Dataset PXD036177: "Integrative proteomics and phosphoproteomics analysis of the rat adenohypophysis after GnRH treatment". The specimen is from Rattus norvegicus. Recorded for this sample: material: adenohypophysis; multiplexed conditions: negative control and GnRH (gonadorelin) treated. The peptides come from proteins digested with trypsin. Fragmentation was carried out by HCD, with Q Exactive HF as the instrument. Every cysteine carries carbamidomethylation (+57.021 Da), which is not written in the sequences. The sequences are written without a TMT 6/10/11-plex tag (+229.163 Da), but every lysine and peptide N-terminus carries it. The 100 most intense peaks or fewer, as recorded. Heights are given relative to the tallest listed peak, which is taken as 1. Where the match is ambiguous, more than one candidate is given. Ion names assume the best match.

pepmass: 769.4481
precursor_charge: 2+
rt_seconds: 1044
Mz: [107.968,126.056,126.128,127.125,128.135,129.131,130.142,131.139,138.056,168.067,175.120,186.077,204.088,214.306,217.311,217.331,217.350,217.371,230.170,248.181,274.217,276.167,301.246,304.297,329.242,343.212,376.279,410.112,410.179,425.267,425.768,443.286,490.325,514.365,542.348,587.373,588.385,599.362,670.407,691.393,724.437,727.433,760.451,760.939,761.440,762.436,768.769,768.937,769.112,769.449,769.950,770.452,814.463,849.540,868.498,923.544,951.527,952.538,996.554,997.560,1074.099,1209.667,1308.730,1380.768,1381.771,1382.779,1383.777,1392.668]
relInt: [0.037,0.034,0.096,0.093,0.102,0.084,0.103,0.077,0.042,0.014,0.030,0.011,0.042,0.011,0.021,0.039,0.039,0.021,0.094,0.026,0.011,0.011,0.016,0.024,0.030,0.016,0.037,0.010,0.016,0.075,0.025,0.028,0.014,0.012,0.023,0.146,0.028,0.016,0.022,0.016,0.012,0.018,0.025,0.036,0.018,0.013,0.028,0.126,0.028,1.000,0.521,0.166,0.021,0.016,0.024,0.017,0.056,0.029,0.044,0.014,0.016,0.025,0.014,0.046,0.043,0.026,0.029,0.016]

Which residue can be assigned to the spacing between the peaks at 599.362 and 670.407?
Gap: 71.045 | Match: alanine (A) | Residue mass: 71.037

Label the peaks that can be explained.
126.128 (tag reporter); 127.125 (tag reporter); 128.135 (tag reporter); 129.131 (tag reporter); 130.142 (tag reporter); 131.139 (tag reporter); 230.170 (intact tag); 301.246 (a1+); 329.242 (b1+); 376.279 (y1+); 425.267 (b2-H2O+); 443.286 (b2+); 490.325 (y2+); 514.365 (a3+); 542.348 (b3+); 587.373 (y3+); 599.362 (b4+); 670.407 (b5+); 724.437 (y4+); 727.433 (b6+); 760.451 (precursor-H2O++); 760.939 (precursor-NH3++); 761.440 (precursor-NH3++ isotope); 769.449 (precursor++); 769.950 (precursor++ isotope); 770.452 (precursor++ 2nd isotope); 814.463 (b7+); 868.498 (y6+); 951.527 (b8+); 952.538 (b8+ isotope); 996.554 (y8+); 997.560 (y8+ isotope); 1209.667 (y10+)

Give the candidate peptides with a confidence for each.
VNVGAGSHPNK, very strong, 99%

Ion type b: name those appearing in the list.
b1, b2, b3, b4, b5, b6, b7 and b8.

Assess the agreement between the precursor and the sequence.
Calculated m/z 769.4462 implies an error of +2.5 ppm.

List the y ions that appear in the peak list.
y1, y2, y3, y4, y6, y8 and y10.